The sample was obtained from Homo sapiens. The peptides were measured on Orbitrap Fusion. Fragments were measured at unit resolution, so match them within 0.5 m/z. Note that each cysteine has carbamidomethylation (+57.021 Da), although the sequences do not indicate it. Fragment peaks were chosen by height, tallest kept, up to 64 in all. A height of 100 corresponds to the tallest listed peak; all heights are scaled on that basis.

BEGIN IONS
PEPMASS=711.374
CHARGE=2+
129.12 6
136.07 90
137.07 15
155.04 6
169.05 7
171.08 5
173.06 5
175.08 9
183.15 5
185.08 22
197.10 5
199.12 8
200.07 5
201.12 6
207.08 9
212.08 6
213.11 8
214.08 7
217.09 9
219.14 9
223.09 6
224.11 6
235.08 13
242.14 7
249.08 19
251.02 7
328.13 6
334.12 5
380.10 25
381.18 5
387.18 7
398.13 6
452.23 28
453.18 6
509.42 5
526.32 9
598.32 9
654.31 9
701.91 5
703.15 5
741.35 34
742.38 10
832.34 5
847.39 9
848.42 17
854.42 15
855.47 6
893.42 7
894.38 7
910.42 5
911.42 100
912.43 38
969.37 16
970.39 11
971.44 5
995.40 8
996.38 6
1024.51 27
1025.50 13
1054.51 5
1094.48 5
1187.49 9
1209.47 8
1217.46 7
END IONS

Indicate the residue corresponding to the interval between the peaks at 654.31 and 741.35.
The peaks are 87.04 apart, matching serine (S) with residue mass 87.03.

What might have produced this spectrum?
1) FSYIGLSQNNLR(+10) (prob. 99%)

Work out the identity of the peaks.
y1 at 185.08, y4 at 526.32, y5 at 654.31, y6 at 741.35, y7 at 854.42, y8 at 911.42, y9 at 1024.51, y10 at 1187.49, b2 at 235.08, b3 at 398.13, y8-H2O at 893.42, b2-H2O at 217.09, b3-H2O at 380.10, a2 at 207.08, imm(Y) at 136.07, b3-H2O isotope at 381.18, y6 isotope at 742.38, y7 isotope at 855.47, y8 isotope at 912.43, y9 isotope at 1025.50